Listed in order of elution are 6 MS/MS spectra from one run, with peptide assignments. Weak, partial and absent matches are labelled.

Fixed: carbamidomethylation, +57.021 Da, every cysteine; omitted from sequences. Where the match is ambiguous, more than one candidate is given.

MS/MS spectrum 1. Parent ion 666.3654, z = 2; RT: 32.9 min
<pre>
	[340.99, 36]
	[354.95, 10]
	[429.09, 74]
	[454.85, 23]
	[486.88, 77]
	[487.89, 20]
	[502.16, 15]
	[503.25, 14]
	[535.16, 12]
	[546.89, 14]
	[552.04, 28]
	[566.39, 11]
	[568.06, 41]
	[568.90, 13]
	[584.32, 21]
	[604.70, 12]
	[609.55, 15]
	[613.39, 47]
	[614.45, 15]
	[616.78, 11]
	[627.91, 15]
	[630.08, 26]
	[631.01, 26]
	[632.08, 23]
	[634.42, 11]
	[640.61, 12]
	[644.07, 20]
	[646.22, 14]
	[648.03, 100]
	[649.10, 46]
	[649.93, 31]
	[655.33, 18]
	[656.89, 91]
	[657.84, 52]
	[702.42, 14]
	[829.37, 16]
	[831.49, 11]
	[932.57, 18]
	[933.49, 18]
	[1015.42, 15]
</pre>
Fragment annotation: y6 = 702.42 | y7 +E = 831.49 | y8 +T = 932.57 | y10^2+ +GL = 552.04 | y11^2+ +D = 609.55 | precursor-H2O^2+ = 656.89
Best match: LDGLTEAQIDKK with an M+1 precursor
Posterior probability: 0.99
Lower-ranked matches: none
Modifications: none | Cleavages seen: 5 of 11 | Observed mass: 1330.716 Da (M+1 peak)

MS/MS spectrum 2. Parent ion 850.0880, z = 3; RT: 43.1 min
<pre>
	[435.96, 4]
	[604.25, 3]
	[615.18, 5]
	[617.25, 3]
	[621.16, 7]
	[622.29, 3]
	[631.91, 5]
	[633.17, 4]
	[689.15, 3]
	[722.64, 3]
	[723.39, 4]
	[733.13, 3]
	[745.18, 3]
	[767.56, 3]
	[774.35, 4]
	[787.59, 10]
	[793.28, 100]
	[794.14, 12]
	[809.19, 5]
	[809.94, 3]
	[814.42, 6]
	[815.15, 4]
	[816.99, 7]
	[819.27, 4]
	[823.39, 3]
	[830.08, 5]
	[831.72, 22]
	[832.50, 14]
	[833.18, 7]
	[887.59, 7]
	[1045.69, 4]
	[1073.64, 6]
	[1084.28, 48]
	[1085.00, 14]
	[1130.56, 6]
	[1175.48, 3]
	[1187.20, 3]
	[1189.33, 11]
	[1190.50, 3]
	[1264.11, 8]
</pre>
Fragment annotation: y6 = 774.35 | y20^2+ = 1084.28 | y22^2+ +PL = 1189.33 | y22^3+ = 793.28 | b11 = 1175.48 | b18^2+ = 887.59 | b22^2+ = 1130.56 | b23^2+ +L = 1187.20
Best match: VAPLPEDRPAEEGAGQGVNEQDLR with an M+1 precursor
Posterior probability: 0.90
Lower-ranked matches: none
Modifications: none | Cleavages seen: 6 of 23 | Observed mass: 2547.242 Da (M+1 peak)

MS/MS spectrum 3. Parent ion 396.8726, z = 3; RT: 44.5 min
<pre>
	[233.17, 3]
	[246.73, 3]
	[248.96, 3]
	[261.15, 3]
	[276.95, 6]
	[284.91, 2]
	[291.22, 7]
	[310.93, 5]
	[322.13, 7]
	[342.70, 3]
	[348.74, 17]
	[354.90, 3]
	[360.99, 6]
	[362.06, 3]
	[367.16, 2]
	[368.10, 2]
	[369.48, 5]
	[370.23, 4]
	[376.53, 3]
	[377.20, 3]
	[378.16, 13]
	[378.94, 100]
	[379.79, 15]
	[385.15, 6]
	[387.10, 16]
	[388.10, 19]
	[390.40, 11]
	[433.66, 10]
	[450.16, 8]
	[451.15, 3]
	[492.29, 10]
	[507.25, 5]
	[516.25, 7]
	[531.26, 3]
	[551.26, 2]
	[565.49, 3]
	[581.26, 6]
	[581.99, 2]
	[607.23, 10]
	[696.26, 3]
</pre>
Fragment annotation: y2 +FR = 322.13 | y3 +Q = 450.16 | y4 +M = 581.26 | y5 +D = 696.26 | y5^2+ = 348.74 | b5 = 492.29 | b5^2+ = 246.73 | b6 +D = 607.23 | b8^2+ +MQ = 433.66 | b9^2+ +F = 507.25 | precursor-H2O^3+ = 390.40 | y3 M+1 = 451.15
Best match: HAGIIDMQFR with an M+1 precursor
Posterior probability: 0.99
Lower-ranked matches: none
Modifications: none | Cleavages seen: 5 of 9 | Observed mass: 1187.596 Da (M+1 peak)

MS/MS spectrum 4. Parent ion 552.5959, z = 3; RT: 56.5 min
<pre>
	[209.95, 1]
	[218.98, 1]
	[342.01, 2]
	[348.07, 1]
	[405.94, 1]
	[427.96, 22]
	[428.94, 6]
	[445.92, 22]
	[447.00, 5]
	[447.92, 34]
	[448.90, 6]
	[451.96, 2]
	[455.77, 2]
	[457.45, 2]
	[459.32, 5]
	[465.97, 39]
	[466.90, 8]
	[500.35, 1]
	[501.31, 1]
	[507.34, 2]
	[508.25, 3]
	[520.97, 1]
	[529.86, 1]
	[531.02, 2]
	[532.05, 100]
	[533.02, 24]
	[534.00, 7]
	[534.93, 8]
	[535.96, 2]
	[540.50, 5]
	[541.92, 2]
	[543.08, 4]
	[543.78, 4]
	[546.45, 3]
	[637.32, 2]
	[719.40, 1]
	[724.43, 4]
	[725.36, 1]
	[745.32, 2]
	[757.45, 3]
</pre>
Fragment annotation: y4 = 508.25 | y6 +SE = 724.43 | b6 = 745.32 | b7^2+ +W = 465.97 | precursor-H2O^3+ = 546.45 | y6 M+1 = 725.36
Best match: QRDETDWSEIFTK with an M+1 precursor
Posterior probability: 0.65
Lower-ranked matches: none
Observed mass: 1654.766 Da (M+1 peak)

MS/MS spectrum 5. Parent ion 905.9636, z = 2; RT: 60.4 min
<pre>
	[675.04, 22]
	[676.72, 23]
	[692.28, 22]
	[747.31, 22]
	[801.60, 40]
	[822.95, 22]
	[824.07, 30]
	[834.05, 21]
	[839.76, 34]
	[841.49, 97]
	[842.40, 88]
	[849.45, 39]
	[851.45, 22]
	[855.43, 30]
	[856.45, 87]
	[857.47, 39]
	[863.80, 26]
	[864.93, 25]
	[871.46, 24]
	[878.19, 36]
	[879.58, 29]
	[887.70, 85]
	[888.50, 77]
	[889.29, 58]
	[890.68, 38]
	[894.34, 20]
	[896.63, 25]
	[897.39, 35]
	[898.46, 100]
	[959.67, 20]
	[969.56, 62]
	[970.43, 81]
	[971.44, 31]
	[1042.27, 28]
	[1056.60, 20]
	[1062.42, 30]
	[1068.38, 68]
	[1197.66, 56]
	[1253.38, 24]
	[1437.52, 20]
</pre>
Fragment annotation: y9 = 841.49 | y10 +G = 898.46 | y11 +A = 969.56 | y13 +DL = 1197.66 | b10 = 970.43 | b10 M+1 = 971.44
Best match: DEQAAVDLAGPGEIAAGVK
Posterior probability: 0.90
Lower-ranked matches: none
Modifications: none | Mass error: +1.0 ppm | Cleavages seen: 4 of 18 | Observed mass: 1809.913 Da

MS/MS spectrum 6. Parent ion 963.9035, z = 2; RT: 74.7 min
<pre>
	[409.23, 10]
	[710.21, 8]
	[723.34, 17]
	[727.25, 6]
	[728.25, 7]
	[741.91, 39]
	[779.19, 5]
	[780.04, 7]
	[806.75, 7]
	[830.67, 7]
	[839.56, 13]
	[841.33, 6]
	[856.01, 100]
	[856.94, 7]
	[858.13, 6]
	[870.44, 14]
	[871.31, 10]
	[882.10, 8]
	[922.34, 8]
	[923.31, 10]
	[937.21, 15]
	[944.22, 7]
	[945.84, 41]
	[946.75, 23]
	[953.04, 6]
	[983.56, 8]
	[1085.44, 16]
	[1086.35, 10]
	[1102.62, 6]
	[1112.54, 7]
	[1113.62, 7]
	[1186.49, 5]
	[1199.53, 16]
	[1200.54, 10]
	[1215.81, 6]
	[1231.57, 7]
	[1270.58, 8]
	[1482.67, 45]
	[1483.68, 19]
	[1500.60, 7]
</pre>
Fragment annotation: y9 = 1085.44 | y10 +N = 1199.53 | y14^2+ = 839.56 | b6 = 727.25 | b7 +N = 841.33 | y13-H2O^2+ = 780.04 | y9 M+1 = 1086.35 | y10 M+1 = 1200.54
Best match: TFTFDDNPCDYFQAGK with an M+1 precursor
Posterior probability: 0.60
Lower-ranked matches: none
Observed mass: 1925.792 Da (M+1 peak)

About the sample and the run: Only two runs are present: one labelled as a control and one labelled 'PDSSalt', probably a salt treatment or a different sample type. enzyme=trypsin. Precursor fragmentation: CID. Low-resolution MS/MS; allow 0.5 m/z on fragment masses.